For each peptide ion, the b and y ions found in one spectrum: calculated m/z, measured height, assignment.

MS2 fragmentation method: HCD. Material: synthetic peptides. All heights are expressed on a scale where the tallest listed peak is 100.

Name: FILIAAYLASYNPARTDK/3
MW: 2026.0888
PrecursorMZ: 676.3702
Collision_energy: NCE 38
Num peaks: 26
147.113 10 y1+
261.160 100 b2+
262.140 2 y2+
344.193 1 y6++
363.187 4 y3+
374.244 21 b3+
401.214 2 y7++
519.289 5 y4+
526.262 6 y9++
561.781 7 y10++
590.326 2 y5+
618.323 5 y11++
687.378 53 y6+
699.854 5 y12++
735.373 4 y13++
770.891 7 y14++
792.465 1 b7+
801.421 29 y7+
827.433 2 y15++
964.485 24 y8+
1051.517 58 y9+
1122.554 71 y10+
1235.638 35 y11+
1398.701 15 y12+
1469.738 6 y13+
1540.775 7 y14+

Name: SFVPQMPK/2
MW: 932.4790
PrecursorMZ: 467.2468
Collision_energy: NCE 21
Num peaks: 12
147.113 1 y1+
235.108 57 b2+
244.166 3 y2+
300.662 5 y5++
334.176 20 b3+
350.197 12 y6++
375.206 2 y3+
503.265 1 y4+
600.317 100 y5+
690.328 1 b6+
699.386 33 y6+
846.454 1 y7+

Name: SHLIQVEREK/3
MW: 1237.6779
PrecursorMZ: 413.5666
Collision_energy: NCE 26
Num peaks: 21
147.113 9 y1+
216.632 5 y3++
225.098 100 b2+
281.153 3 y4++
290.166 10 b5++
330.687 7 y5++
338.182 51 b3+
394.717 17 y6++
432.257 14 y3+
451.259 66 y7++
451.266 66 b4+
482.272 4 b8++
507.801 82 y8++
546.793 9 b9++
561.299 55 y4+
576.330 7 y9++
579.325 24 b5+
660.367 57 y5+
678.393 2 b6+
788.426 34 y6+
901.510 4 y7+

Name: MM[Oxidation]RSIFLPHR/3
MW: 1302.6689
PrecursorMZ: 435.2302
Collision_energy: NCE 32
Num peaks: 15
156.593 1 y2++
175.119 55 y1+
205.119 19 y3++
261.612 4 b4++
312.178 11 y2+
318.154 2 b5++
409.231 100 y3+
435.253 46 y7++
522.216 8 b4+
522.315 11 y4+
586.821 3 y9++
635.300 20 b5+
669.383 12 y5+
782.369 25 b6+
895.453 2 b7+

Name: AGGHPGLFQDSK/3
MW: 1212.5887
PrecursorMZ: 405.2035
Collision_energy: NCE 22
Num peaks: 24
129.066 4 b2+
147.113 4 y1+
234.145 15 y2+
239.114 2 b6++
239.119 2 y4++
295.656 3 b7++
312.653 5 y5++
323.146 4 b4+
349.172 3 y3+
369.190 3 b8++
369.195 3 y6++
446.232 13 y8++
477.220 10 b6+
477.230 10 y4+
490.733 3 b10++
514.762 3 y9++
543.272 12 y10++
571.783 100 y11++
590.305 10 b7+
624.299 7 y5+
737.373 5 b8+
737.383 5 y6+
794.404 2 y7+
891.457 13 y8+

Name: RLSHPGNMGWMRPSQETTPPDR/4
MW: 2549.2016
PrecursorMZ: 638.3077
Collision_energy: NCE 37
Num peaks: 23
175.119 58 y1+
242.629 8 y4++
247.645 10 b4++
324.682 14 b6++
357.224 10 b3+
381.704 29 b7++
387.199 10 y3+
447.224 6 b8++
475.735 6 b9++
484.251 23 y4+
494.283 100 b4+
585.299 9 y5+
686.347 10 y6+
707.841 18 y12++
762.401 6 b7+
800.880 15 y13++
815.389 11 y7+
829.391 50 y14++
894.911 26 y15++
951.933 14 y16++
980.444 45 y17++
1028.970 9 y18++
1127.533 22 y10+

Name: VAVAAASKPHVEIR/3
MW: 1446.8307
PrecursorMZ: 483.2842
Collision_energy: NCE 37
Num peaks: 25
171.113 52 b2+
175.119 8 y1+
270.181 8 b3+
288.203 19 y2+
327.190 4 y5++
341.218 1 b4+
375.716 14 y6++
412.255 1 b5+
417.246 5 y3+
439.764 5 y7++
483.280 6 y8++
516.314 7 y4+
518.799 12 y9++
554.317 18 y10++
580.825 1 b12++
589.836 21 y11++
639.370 5 y12++
653.373 8 y5+
674.888 3 y13++
750.426 100 y6+
878.521 5 y7+
965.553 10 y8+
1036.590 5 y9+
1107.627 3 y10+
1178.664 2 y11+

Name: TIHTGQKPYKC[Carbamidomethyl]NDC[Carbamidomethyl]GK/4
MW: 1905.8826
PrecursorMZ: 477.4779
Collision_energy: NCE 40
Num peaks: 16
147.113 42 y1+
204.134 45 y2+
352.198 33 b3+
364.165 100 y3+
381.164 17 y9+++
441.184 18 y7++
479.192 22 y4+
522.716 34 y8++
564.924 12 y14+++
571.242 53 y9++
635.289 17 y10++
753.265 49 y6+
778.353 22 y13++
881.360 48 y7+
1044.424 15 y8+
1141.476 24 y9+

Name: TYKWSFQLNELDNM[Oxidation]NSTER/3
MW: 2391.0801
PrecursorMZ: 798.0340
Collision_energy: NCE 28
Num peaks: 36
175.119 19 y1+
265.118 18 b2+
304.162 11 y2+
377.163 3 y6++
393.213 10 b3+
405.209 17 y3+
434.185 17 y7++
471.229 12 b7++
491.698 8 y8++
492.241 26 y4+
527.771 8 b8++
548.240 14 y9++
579.293 15 b4+
584.793 15 b9++
606.284 40 y5+
649.314 39 b10++
666.325 16 b5+
669.783 6 y11++
705.856 2 b11++
726.325 6 y12++
753.320 22 y6+
763.370 3 b12++
813.393 15 b6+
867.362 38 y7+
941.452 33 b7+
982.389 100 y8+
1000.444 7 y16++
1054.536 21 b8+
1064.492 12 y17++
1095.474 46 y9+
1168.579 5 b9+
1224.516 18 y10+
1297.621 13 b10+
1338.559 15 y11+
1451.643 3 y12+
1525.732 3 b12+

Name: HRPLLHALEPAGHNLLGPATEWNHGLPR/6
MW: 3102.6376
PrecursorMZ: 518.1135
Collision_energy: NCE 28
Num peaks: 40
175.119 9 y1+
272.172 15 y2+
290.172 5 y5++
309.198 2 b5++
347.193 5 y6++
356.542 12 b9+++
377.727 29 b6++
385.256 5 y3+
388.893 2 b10+++
413.246 39 b7++
426.551 12 y11+++
440.233 17 y7++
442.277 23 y4+
445.558 2 y12+++
469.788 15 b8++
477.265 21 b13+++
483.253 2 y13+++
504.754 11 y8++
515.280 100 b14+++
534.309 34 b9++
552.974 39 b15+++
555.278 39 y9++
579.336 12 y5+
590.669 3 b16+++
590.797 22 y10++
609.676 26 b17+++
617.388 6 b5+
639.323 16 y11++
646.865 11 b12++
667.834 18 y12++
679.685 7 y19+++
693.379 13 y6+
715.394 6 b13++
724.376 5 y13++
772.416 3 b14++
780.918 3 y14++
828.958 3 b15++
837.939 3 y15++
879.458 9 y7+
1008.501 2 y8+

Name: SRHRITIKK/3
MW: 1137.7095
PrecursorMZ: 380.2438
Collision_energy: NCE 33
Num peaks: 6
147.113 56 y1+
244.140 17 b2+
269.154 21 b4++
376.220 67 b6++
432.762 22 b7++
496.809 100 b8++

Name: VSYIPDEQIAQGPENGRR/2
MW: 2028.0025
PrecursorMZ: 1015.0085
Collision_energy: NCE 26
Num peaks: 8
175.119 10 y1+
350.171 5 b3+
463.255 4 b4+
502.284 10 y4+
613.323 5 y11++
677.845 100 y12++
783.885 14 y14++
840.427 3 y15++

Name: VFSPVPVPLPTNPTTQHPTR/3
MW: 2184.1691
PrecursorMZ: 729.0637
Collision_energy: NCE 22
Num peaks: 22
247.144 13 b2+
334.176 13 b3+
373.219 1 y3+
431.229 3 b4+
469.246 3 y8++
510.278 1 y4+
530.297 12 b5+
625.318 8 y11++
627.350 1 b6+
726.419 4 b7+
730.386 43 y13++
779.920 2 y14++
828.447 100 y15++
840.432 1 y7+
877.981 6 y16++
926.507 37 y17++
936.555 1 b9+
937.485 3 y8+
970.023 37 y18++
1043.558 2 y19++
1249.628 4 y11+
1459.765 3 y13+